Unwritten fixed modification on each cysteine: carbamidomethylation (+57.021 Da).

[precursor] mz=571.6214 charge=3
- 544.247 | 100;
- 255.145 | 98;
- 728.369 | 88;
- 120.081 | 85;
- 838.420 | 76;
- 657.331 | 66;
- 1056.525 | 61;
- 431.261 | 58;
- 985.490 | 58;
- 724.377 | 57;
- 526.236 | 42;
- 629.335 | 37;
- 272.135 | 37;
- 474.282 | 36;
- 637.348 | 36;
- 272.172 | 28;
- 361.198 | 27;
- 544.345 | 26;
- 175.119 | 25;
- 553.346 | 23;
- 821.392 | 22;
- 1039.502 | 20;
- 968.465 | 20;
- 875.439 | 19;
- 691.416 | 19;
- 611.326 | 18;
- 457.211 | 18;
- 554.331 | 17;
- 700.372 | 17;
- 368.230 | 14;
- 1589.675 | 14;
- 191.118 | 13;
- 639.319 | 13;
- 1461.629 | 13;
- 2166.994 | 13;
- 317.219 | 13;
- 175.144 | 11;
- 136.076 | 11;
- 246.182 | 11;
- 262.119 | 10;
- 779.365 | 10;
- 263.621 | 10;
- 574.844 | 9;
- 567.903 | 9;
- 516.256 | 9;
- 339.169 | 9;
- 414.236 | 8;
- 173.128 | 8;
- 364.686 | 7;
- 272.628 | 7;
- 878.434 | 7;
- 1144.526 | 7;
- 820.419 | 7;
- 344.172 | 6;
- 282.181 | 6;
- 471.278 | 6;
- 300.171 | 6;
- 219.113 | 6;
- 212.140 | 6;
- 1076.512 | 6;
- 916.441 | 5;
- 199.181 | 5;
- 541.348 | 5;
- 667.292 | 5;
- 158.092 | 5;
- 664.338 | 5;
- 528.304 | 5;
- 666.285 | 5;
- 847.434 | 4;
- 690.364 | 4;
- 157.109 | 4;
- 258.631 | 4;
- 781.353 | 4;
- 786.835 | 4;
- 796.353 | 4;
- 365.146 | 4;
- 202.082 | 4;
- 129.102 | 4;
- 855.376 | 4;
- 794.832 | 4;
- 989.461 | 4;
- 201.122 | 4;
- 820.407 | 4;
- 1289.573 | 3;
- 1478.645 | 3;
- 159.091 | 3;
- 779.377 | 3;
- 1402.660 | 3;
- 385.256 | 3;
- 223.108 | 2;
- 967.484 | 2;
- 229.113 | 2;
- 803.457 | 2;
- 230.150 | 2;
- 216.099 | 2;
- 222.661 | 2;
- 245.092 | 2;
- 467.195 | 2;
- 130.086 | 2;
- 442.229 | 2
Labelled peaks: 544.247: b(5), 728.369: b(7), 120.081: immonium F, 838.420: y(6), 657.331: b(6), 1056.525: y(8), 985.490: y(7), 724.377: y(5), 526.236: b(5)-H2O, 629.335: a(6), 272.135: b(2), 474.282: y(3), 637.348: y(4), 361.198: y(2), 175.119: y(1), 821.392: y(6)-NH3, 1039.502: y(8)-NH3, 968.465: y(7)-NH3, 875.439: b(8), 457.211: b(4), 700.372: a(7), 191.118: int. AF-CO, 639.319: b(6)-H2O, 136.076: immonium Y, 262.119: int. FN, 263.621: b(5)-H2O++, 516.256: a(5), 173.128: int. SI-CO, 364.686: b(7)++, 272.628: b(5)++, 344.172: y(2)-NH3, 300.171: int. IW, 219.113: int. AF, 1076.512: b(10), 158.092: y(1)-NH3, 157.109: y(1)-H2O, 365.146: int. NSY, 202.082: int. NS, 201.122: int. SI, 820.407: y(6)-H2O, 159.091: immonium W, 967.484: y(7)-H2O, 229.113: b(4)++, 216.099: int. QS
Proposed peptide: RN[Deamidated]GQSIAFNSYIWR, probability 90%
Modified residues: deamidation on N2
Elemental formula: C77H113N23O22
Monoisotopic mass: 1711.8431 Da
Bond coverage: 11 of 13
Observed mass: 1711.842 Da

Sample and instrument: The sample was obtained from Arabidopsis thaliana. Recorded for this sample: strain: Col-0; material: root; treatment: biotin 150 µM, 1 h; extract: streptavidin pull-down of biotinylated proteins. For digestion, trypsin was used. The instrument used was Q Exactive HF. The software merged each recognised isotope cluster into one peak at charge 1.